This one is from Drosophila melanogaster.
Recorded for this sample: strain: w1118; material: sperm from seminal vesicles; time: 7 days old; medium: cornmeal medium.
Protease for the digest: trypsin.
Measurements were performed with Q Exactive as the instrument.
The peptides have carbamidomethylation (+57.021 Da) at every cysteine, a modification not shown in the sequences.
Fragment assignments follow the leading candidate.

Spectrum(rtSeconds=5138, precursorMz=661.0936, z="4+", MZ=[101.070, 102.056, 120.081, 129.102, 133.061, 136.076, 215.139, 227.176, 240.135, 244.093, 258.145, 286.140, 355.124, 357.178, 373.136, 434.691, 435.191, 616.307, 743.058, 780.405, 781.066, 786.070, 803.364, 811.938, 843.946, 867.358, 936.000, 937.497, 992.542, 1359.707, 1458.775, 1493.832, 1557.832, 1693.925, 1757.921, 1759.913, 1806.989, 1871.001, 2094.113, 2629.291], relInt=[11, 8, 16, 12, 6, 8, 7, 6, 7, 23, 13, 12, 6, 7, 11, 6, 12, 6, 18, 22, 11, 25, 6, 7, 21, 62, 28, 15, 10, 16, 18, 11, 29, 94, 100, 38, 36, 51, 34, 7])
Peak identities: {"y_10++": 616.307, "y_11": 1359.707, "y_12": 1458.775, "y_13": 1557.832, "y_14++": 843.946, "y_15": 1757.921, "y_16": 1871.001, "y_16++": 936.000, "y_17++": 992.542, "y_19+++": 743.058, "y_20+++": 786.070, "b_3": 286.140, "y_13-CH4SO": 1493.832, "y_15-CH4SO": 1693.925, "y_18-H2O": 2094.113, "b_17-H2O++": 937.497, "a_3": 258.145, "internal-LL": 227.176, "internal-DQ": 244.093, "internal-EDQ-H2O": 355.124, "internal-DQL": 357.178, "internal-EDQ": 373.136, "immonium Q": 101.070, "immonium E": 102.056}
Putative peptide: DGLEDQLLAEVVKVERPDLEAM[Oxidation]R
Estimated confidence: 0.90
Competing matches: none found
Calculated monoisotopic mass: 2640.3429 Da | Bonds covered: 10 of 22 | Species: Drosophila melanogaster | Neutral mass: 2640.345 Da | Order not shown by the fragments: D1-L3, D5-Q6, V14-R23